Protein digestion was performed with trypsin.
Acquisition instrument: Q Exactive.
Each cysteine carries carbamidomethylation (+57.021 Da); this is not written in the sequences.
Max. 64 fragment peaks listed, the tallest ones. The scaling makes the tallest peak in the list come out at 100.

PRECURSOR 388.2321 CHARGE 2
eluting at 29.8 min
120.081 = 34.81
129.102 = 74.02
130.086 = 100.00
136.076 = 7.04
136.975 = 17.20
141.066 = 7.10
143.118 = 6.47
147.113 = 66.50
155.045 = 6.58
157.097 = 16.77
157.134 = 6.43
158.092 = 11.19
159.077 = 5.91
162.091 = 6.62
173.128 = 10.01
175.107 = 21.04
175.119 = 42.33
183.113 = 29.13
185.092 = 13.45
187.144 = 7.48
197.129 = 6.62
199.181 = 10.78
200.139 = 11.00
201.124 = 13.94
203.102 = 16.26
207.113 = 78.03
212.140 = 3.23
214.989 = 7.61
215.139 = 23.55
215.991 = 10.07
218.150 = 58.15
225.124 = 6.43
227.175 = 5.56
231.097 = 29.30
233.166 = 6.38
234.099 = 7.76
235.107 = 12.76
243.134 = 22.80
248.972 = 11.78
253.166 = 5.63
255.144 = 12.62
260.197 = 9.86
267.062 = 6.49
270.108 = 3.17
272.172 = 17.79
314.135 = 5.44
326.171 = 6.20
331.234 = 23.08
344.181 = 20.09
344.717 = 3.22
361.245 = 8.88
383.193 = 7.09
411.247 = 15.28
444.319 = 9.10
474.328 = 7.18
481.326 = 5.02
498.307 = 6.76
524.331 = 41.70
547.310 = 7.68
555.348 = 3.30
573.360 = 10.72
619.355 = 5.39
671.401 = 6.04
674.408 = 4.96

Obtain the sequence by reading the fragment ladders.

The precursor's neutral mass is 774.450 Da, given m/z 388.2321 and charge 2+.

y ions in order from the C-terminus, measured from water plus a proton (19.018):
y1 147.113: +128.095 = K
y2 218.150: +71.037 = A
y3 331.234: +113.084 = L/I
y4 444.319: +113.085 = L/I
y5 573.360: +129.041 = E
y6 674.408: +101.048 = T
What is left from the last y ion to MH+: 101.05 = T

Answer: the peptide is TTELIAK, with calculated mass 774.449 Da. The masses do not tell L from I, so that choice is not read from the ladders.

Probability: 99%
Fragment matches: 147.113 = y1; 218.150 = y2; 331.234 = y3; 444.319 = y4; 573.360 = y5; 674.408 = y6; 203.102 = b2; 129.102 = y1-H2O; 130.086 = y1-NH3; 200.139 = y2-H2O; 201.124 = y2-NH3; 555.348 = y5-H2O; 185.092 = b2-H2O; 314.135 = b3-H2O; 175.107 = a2; 326.171 = int TEL-H2O; 344.181 = int TEL